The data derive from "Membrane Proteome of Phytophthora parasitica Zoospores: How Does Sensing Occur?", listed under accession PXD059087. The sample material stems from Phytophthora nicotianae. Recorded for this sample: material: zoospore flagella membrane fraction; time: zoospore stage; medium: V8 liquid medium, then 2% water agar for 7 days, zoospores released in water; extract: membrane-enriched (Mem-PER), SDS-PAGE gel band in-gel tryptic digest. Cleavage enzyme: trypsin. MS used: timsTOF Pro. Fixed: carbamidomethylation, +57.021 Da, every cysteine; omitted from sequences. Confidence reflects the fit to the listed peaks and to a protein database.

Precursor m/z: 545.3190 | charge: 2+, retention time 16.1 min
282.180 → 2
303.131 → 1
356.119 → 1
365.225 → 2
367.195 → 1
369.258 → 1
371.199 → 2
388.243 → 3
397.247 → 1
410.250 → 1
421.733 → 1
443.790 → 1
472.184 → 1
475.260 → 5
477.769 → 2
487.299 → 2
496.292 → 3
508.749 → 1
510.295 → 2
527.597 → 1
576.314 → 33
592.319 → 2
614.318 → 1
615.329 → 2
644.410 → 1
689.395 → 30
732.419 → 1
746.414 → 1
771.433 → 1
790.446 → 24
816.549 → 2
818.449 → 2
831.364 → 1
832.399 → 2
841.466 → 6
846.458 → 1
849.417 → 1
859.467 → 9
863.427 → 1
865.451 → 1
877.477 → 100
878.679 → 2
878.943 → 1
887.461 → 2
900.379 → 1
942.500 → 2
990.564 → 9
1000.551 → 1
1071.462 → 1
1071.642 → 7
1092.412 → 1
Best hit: VLSTITSNVR (prob. 0.99)
Modified residues: none
Monoisotopic mass: 1088.6190 Da
Precursor mass error: +4.1 ppm
Explained intensity: 75%
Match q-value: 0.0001
Neutral mass: 1088.623 Da
Assigned peaks: 475.260 y4, 576.314 y5, 689.395 y6, 790.446 y7, 877.477 y8, 990.564 y9, 859.467 y8-H2O, 282.180 b3-H2O, 303.131 int TSN